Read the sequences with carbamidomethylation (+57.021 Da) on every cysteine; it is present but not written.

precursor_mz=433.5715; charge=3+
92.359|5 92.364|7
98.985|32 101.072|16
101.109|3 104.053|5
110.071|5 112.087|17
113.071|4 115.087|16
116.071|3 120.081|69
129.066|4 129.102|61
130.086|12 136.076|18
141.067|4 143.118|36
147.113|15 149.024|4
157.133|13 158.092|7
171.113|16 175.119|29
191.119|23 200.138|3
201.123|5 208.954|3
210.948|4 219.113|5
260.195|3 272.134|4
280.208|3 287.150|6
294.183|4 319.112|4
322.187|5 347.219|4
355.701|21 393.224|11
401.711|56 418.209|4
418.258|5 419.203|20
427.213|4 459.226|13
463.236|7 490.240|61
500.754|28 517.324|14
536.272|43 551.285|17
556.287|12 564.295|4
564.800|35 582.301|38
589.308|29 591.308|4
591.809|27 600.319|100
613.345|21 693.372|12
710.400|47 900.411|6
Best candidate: VAFRDPYRFK
P(correct): 99%
Close rivals: nothing close
Modifications: none
Formula: C62H91N17O14
Calculated mass: 1297.6931 Da
Precursor mass error: -0.4 ppm
Share of listed intensity explained: 61%
Bonds covered: 6 of 9
Order not shown by the fragments: F3-D5, Y7-R8
Peak assignments: 147.113 -> y1; 294.183 -> y2; 613.345 -> y4; 710.400 -> y5; 355.701 -> y5++; 564.800 -> y8++; 600.319 -> y9++; 171.113 -> b2; 589.308 -> b5; 129.102 -> y1-H2O; 130.086 -> y1-NH3; 693.372 -> y5-NH3; 556.287 -> y8-NH3++; 591.308 -> y9-H2O++; 591.809 -> y9-NH3++; 143.118 -> a2; 191.119 -> internal AF-CO; 219.113 -> internal AF; 272.134 -> internal RD; 419.203 -> internal FRD; 490.240 -> internal AFRD; 564.295 -> internal PYRF; 101.109 -> immonium K; 112.087 -> immonium R-NH3; 120.081 -> immonium F; 136.076 -> immonium Y

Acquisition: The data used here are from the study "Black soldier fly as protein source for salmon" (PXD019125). The sample derives from Salmo salar. The sample: material: skin mucus; time: 7 weeks of feeding. Enzymatic digestion was performed using trypsin. The instrument in this experiment was Q Exactive; ions were fragmented by HCD.